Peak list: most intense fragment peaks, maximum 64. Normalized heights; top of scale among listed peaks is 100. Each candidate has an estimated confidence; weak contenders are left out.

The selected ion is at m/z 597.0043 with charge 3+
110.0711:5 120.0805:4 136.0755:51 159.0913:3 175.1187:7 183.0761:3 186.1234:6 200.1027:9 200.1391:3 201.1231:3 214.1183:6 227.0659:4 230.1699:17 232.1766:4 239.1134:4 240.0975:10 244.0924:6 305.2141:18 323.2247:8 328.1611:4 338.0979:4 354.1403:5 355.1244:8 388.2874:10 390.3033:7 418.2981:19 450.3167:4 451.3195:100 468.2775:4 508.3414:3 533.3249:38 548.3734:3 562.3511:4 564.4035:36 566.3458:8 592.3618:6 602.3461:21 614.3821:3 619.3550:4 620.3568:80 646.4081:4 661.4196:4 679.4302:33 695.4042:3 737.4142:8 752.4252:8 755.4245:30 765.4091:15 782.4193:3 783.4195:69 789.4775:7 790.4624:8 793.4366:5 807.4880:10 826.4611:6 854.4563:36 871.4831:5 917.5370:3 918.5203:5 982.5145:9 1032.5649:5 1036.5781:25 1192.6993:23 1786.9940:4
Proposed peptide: [TMTpro]-IDSYAQQDLK[TMTpro]
Confidence in the match: 0.99
Also possible: nothing close
Modified residues: a TMTpro tag on the N-terminus and a TMTpro tag on K10 | Precursor mass error: -0.2 ppm | Share of listed intensity explained: 73% | Bonds covered: 9 of 9 | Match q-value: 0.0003 | Protein: Tetraspanin-4 (Tspan4, Q9DCK3) | Species: Mus musculus | Precursor neutral mass: 1787.991 Da
Ions assigned:
110.0711 5 ?
120.0805 4 ?
136.0755 51 Y immonium
159.0913 3 ?
175.1187 7 ?
183.0761 3 ?
186.1234 6 ?
200.1027 9 internal AQ
200.1391 3 ?
201.1231 3 ?
214.1183 6 ?
227.0659 4 ?
230.1699 17 ?
232.1766 4 ?
239.1134 4 ?
240.0975 10 ?
244.0924 6 internal QD
305.2141 18 intact tag
323.2247 8 ?
328.1611 4 internal AQQ
338.0979 4 ?
354.1403 5 ?
355.1244 8 ?
388.2874 10 ?
390.3033 7 a1
418.2981 19 b1
450.3167 4 ?
451.3195 100 y1
468.2775 4 y5^2+
508.3414 3 ?
533.3249 38 b2
548.3734 3 ?
562.3511 4 ?
564.4035 36 y2
566.3458 8 ?
592.3618 6 a3
602.3461 21 b3-H2O
614.3821 3 ?
619.3550 4 ?
620.3568 80 b3
646.4081 4 ?
661.4196 4 y3-H2O
679.4302 33 y3
695.4042 3 ?
737.4142 8 ?
752.4252 8 ?
755.4245 30 a4
765.4091 15 b4-H2O
782.4193 3 ?
783.4195 69 b4
789.4775 7 y4-H2O
790.4624 8 y4-NH3
793.4366 5 ?
807.4880 10 y4
826.4611 6 a5
854.4563 36 b5
871.4831 5 ?
917.5370 3 y5-H2O
918.5203 5 y5-NH3
982.5145 9 b6
1032.5649 5 ?
1036.5781 25 ?
1192.6993 23 ?
1786.9940 4 ?

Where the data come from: The sample analysed here came from Mus musculus. The sample: material: chondrocytes; extract: total protein (unenriched); fraction: 02. Proteolysis: trypsin. Data were collected on Orbitrap Fusion Lumos.